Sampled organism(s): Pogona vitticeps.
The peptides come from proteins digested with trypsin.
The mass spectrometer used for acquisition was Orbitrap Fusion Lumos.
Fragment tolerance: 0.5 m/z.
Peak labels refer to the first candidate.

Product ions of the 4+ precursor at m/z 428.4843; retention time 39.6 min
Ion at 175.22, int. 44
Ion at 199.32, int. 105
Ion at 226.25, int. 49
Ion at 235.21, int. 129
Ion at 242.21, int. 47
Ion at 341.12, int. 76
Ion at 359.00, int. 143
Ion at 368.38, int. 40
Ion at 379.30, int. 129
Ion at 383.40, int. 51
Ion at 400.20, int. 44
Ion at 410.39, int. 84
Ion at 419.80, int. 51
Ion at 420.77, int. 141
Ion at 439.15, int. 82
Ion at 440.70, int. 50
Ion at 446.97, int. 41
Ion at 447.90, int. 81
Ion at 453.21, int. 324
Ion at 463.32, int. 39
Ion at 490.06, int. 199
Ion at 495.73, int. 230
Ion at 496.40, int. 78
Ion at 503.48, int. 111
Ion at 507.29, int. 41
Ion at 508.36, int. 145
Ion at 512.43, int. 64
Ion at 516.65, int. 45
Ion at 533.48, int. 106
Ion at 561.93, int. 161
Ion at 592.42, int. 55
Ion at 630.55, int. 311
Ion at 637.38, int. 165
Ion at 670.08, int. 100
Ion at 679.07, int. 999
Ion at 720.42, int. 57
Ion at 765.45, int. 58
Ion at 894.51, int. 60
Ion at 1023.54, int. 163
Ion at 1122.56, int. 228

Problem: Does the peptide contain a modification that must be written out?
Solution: The answer is no.

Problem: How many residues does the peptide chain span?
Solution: Residues: 14.

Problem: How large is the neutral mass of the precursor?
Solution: Computed: 1709.908 Da. Method: (m/z − 1.00728) × 4.

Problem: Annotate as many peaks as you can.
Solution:
175.22 y1
379.30 y3
508.36 y4
637.38 y5
765.45 y6
383.40 y6^2
894.51 y7
447.90 y7^2
1023.54 y8
512.43 y8^2
1122.56 y9
561.93 y9^2
630.55 y10^2
420.77 y10^3
679.07 y11^2
453.21 y11^3
495.73 y12^3
533.48 y13^3
359.00 b9^3
503.48 y8-18^2
670.08 y11-18^2
199.32 a2

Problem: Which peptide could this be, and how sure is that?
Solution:
1. LLKPHVEEKEEGFR [99%]

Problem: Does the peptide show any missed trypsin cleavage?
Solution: Missed cleavage count: 1; located after K9.

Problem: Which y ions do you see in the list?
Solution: y1, y3, y4, y5, y6, y7, y8, y9, y10, y11, y12 and y13.

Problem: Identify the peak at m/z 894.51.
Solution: m/z 894.51 is y7: the last 7 residues (EKEEGFR), charge 1+.

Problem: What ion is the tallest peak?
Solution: The signal at m/z 679.07 corresponds to y11^2, namely the last 11 residues (PHVEEKEEGFR), charge 2+.